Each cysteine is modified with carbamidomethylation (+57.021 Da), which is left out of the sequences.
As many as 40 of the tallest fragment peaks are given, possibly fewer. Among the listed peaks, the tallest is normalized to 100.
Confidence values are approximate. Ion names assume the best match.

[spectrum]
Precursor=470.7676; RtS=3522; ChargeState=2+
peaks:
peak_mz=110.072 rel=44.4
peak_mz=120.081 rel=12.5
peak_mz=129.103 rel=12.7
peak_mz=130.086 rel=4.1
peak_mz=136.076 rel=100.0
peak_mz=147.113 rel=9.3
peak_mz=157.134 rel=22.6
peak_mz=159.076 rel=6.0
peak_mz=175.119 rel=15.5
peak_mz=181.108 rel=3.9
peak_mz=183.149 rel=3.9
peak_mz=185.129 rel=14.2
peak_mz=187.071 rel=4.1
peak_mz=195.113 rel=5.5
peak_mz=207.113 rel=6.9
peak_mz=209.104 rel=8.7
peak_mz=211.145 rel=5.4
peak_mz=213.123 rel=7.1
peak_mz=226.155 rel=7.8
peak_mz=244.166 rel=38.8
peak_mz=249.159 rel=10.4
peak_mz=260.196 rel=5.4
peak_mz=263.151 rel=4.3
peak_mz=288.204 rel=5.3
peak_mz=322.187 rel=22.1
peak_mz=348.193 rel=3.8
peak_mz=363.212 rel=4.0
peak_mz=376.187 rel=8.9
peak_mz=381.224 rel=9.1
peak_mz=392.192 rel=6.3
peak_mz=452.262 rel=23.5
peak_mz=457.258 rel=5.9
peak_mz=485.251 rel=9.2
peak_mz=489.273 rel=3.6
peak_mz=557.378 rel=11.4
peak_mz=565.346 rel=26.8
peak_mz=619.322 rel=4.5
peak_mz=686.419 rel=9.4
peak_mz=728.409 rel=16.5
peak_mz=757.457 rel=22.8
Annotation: imm. Y (136.076) | imm. H (110.072) | y2 (244.166) | y5 (565.346) | y4 (452.262) | IAH internal (322.187) | y6 (728.409) | a2 (185.129) | y1-18 (129.103) | y1 (147.113) | YIAH internal (485.251) | y3 (381.224) | b3 (376.187) | AH internal (209.104) | y2-18 (226.155) | b2 (213.123) | b2-18 (195.113) | y1-17 (130.086) | y3-18 (363.212) | AH-28 internal (181.108) | a3 (348.193) | b4 (489.273)
Possible peptides:
* (fo)-LAYIAHPK (90%)
PTMs: formylation on the N-terminus; Calculated monoisotopic mass: 939.5178 Da; Mass error: +3.0 ppm; Intensity explained: 70%; From protein: Large ribosomal subunit protein eL29 (RPL29, P47914); Protein positions: 96-103; Precursor neutral mass: 939.521 Da; Order not fixed by the main ion series: L1-A2

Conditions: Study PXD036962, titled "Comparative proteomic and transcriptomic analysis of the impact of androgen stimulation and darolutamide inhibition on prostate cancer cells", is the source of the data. The sample analysed here came from Homo sapiens. Experimental condition: strain: VCaP; material: prostate cancer cell line. Proteolysis was carried out with trypsin. Tandem mass spectra were obtained on Q Exactive Plus by means of HCD fragmentation.